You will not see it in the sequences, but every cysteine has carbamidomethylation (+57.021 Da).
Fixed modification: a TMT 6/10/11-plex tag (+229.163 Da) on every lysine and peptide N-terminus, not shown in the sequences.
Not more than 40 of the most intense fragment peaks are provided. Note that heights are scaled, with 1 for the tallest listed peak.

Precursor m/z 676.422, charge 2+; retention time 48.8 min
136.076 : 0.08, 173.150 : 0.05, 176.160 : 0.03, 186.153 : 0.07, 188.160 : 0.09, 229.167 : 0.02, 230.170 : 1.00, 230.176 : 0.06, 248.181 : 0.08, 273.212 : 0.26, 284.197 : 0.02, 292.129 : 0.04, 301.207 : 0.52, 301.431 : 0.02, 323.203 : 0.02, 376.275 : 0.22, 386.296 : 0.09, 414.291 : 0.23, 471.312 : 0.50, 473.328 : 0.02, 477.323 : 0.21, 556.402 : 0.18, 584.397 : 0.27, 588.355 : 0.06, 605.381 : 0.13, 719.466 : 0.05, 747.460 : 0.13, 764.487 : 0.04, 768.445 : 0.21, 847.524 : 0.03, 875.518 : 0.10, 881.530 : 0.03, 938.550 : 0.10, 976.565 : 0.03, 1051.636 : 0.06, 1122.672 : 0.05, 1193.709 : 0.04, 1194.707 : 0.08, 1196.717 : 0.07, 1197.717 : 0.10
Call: ALGIYQTK
Certainty: 99%
Could also be: none
Modified residues: only the fixed ones; Calculated monoisotopic mass: 1350.8277 Da; Bonds covered: 7 of 7; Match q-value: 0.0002; Species: Mus musculus; Measured neutral mass: 1350.829 Da
Fragment annotation:
  136.076 Imm-Y
  230.170 cleaved tag
  273.212 a(1)
  284.197 internal LGI
  292.129 internal YQ
  301.207 b(1)
  376.275 y(1)
  386.296 a(2)
  414.291 b(2)
  471.312 b(3)
  477.323 y(2)
  556.402 a(4)
  584.397 b(4)
  588.355 y(3)-17
  605.381 y(3)
  719.466 a(5)
  747.460 b(5)
  768.445 y(4)
  847.524 a(6)
  875.518 b(6)
  881.530 y(5)
  938.550 y(6)
  976.565 b(7)
  1051.636 y(7)

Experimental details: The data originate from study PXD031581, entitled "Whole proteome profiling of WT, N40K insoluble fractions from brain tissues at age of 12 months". Species of origin: Mus musculus. The sample: run type: fraction series; material: hippocampus; time: 12 months of age; extract: RIPA-insoluble fraction (8 M urea, 2% SDS); tmt mix: wild type and N40K transgenic; fraction: 28. Proteolysis was carried out with trypsin. Acquired on Q Exactive HF with HCD.